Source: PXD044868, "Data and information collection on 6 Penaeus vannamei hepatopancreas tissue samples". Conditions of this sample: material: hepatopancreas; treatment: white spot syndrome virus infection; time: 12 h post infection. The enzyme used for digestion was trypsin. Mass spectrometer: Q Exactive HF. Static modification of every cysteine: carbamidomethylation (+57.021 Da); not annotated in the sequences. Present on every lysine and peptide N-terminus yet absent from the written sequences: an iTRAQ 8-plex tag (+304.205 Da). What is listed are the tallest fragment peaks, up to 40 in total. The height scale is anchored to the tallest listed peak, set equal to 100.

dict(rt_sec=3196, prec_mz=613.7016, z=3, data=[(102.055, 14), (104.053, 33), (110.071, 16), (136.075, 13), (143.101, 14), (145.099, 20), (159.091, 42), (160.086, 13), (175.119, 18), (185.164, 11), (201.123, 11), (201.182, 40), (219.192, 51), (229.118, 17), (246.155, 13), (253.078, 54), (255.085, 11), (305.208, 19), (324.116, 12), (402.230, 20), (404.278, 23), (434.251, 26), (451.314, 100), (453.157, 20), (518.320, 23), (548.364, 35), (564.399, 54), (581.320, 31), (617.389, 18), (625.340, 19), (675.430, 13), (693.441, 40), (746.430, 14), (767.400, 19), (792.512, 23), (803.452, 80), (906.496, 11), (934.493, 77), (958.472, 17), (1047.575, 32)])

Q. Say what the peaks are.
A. 451.314 [y1]; 803.452 [b5]; 934.493 [b6]; 564.399 [y2]; 693.441 [y3]; 104.053 [imm M]; 1047.575 [b7]; 792.512 [y4]; 518.320 [b2]; 404.278 [b1]; 617.389 [b3]; 229.118 [int(VE)]; 746.430 [b4]; 102.055 [imm E]; 675.430 [y3-H2O]; 906.496 [a6]; 201.123 [int(VE-CO)]

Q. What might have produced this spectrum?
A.
1. VNVEGMLVELK: 0.99